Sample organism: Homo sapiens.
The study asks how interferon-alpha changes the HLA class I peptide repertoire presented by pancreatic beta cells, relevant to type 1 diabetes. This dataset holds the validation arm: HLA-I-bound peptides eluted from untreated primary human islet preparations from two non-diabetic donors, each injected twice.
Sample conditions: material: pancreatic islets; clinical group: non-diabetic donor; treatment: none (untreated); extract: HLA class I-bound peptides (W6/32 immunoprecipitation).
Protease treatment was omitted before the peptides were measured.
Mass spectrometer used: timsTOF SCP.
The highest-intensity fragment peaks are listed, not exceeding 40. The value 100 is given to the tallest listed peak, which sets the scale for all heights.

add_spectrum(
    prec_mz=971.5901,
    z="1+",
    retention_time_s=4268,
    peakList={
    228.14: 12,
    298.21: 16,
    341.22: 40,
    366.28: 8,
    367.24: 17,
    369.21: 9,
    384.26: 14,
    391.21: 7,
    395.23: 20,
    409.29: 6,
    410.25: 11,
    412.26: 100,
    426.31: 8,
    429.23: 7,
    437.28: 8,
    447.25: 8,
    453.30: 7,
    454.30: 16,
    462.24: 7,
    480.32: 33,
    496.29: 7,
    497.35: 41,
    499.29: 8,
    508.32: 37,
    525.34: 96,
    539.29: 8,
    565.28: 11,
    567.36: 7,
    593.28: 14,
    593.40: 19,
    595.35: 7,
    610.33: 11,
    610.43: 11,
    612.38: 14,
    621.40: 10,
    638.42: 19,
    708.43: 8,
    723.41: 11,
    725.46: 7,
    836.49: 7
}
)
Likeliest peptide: ALLNILSEV - 75%; or LLNLAISDL - 15%; or NLAIIITDV - 10%
The evidence is split between these peptides.
Measured neutral mass: 970.583 Da
Peak annotations, assuming the first: 412.26 b4, 525.34 b5, 497.35 a5, 341.22 internal-LLN, 508.32 b5-NH3, 395.23 b4-NH3, 638.42 b6, 454.30 internal-LLNI, 298.21 b3, 384.26 a4, 228.14 internal-LN, 610.43 a6, 621.40 b6-NH3, 447.25 y4, 708.43 b7-NH3, 429.23 y4-H2O, 725.46 b7, 836.49 b8-H2O